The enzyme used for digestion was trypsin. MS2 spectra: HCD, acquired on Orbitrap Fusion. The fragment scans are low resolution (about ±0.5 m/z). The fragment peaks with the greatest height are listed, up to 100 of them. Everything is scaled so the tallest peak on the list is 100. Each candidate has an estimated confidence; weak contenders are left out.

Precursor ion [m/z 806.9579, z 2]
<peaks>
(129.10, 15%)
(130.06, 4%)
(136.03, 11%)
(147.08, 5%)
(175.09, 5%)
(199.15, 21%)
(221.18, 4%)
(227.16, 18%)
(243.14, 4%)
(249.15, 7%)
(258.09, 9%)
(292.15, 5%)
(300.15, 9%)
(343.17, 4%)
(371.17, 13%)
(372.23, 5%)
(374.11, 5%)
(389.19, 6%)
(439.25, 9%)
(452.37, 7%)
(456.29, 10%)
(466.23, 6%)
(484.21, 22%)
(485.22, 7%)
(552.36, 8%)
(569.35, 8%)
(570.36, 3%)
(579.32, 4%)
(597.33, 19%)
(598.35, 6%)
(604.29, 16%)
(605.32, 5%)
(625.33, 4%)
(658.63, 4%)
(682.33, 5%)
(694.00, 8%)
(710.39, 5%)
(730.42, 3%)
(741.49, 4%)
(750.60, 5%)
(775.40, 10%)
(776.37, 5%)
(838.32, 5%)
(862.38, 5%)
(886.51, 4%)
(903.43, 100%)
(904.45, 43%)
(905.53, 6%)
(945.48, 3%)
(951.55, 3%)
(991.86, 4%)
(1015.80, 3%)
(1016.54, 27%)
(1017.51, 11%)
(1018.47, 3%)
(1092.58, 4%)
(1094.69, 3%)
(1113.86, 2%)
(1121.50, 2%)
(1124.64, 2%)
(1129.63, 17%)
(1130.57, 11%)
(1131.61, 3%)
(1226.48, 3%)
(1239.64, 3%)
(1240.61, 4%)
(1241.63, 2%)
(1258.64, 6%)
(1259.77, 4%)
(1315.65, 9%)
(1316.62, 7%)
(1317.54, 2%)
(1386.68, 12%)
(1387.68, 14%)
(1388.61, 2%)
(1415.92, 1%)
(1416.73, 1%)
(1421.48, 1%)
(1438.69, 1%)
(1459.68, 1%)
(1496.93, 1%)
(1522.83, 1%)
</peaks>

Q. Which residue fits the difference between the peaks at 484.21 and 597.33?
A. Delta = 113.12; match: leucine or isoleucine (L/I) (residue mass 113.08).

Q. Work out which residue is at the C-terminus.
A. K, that is, lysine.

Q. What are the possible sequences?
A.
- LLAGELLPSDGMIRK	99%

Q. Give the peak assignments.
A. y1-H2O (129.10); y1 (147.08); a2 (199.15); b2 (227.16); y8++ (452.37); a5 (456.29); b5-H2O (466.23); b5 (484.21); b5 13C (485.22); a6 (569.35); b6-H2O (579.32); b6 (597.33); b6 13C (598.35); y5 (604.29); y5 13C (605.32); y13++ (694.00); b7 (710.39); y14++ (750.60); y8 (903.43); y8 13C (904.45); y9 (1016.54); y9 13C (1017.51); y10 (1129.63); y10 13C (1130.57); y11-H2O (1240.61); y11 (1258.64); y11 13C (1259.77); y12 (1315.65); y12 13C (1316.62); y13 (1386.68)

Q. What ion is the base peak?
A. m/z 903.43 = y8; the last 8 residues (PSDGMIRK), charge 1+.

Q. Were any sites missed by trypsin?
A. Count: 1. Location: after R14.

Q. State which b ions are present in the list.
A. b2, b5, b6 and b7.